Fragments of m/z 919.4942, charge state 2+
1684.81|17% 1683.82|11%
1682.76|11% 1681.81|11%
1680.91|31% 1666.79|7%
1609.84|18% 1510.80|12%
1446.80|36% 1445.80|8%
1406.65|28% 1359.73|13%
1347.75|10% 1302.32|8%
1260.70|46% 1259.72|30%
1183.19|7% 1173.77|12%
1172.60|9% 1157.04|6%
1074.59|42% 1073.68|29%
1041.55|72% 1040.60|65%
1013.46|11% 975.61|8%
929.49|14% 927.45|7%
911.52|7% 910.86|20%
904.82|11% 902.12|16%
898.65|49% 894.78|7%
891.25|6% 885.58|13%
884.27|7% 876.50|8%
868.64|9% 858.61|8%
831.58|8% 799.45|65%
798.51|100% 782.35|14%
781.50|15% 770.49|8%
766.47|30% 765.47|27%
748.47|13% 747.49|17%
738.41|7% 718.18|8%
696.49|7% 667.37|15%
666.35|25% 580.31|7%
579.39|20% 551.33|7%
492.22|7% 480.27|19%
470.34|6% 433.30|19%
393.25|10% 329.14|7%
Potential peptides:
* (tmt)-YSVSVFQPPFQPGR: almost certain, 99%
Theoretical neutral mass: 1836.9726 Da
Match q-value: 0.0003
Protein: Ubiquitin carboxyl-terminal hydrolase 19 (USP19, O94966)
Position in protein: 866-879
Measured neutral mass: 1836.974 Da
Stretches of unproven order: F6-Q7, P8-Q11, P12-R14
Peak identities:
  329.14 y3
  393.25 b1
  480.27 b2
  551.33 a3
  579.39 b3
  580.31 b3 M+1
  666.35 b4
  747.49 b5-H2O
  765.47 b5
  781.50 y7-NH3
  798.51 y7
  799.45 y7 M+1
  910.86 prec-H2O 2+
  1040.60 b7
  1073.68 y9
  1172.60 y10
  1259.72 y11
  1445.80 y13

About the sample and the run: This sample is of Homo sapiens origin. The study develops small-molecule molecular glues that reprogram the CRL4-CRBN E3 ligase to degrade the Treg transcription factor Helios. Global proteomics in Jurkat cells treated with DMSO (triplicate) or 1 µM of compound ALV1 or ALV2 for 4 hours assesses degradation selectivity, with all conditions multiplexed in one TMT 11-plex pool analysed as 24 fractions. Recorded for this sample: run type: fraction series; strain: Jurkat; material: cells; health: T-cell acute lymphoblastic leukemia cell line; time: 4 hours; tmt channels: vehicle (DMSO) x3, ALV1 1 µM, ALV2 1 µM; fraction: 9. Protease for the digest: trypsin. Fragmentation was carried out by CID, with Orbitrap Fusion Lumos as the instrument. Expect fragment mass errors of up to 0.5 m/z.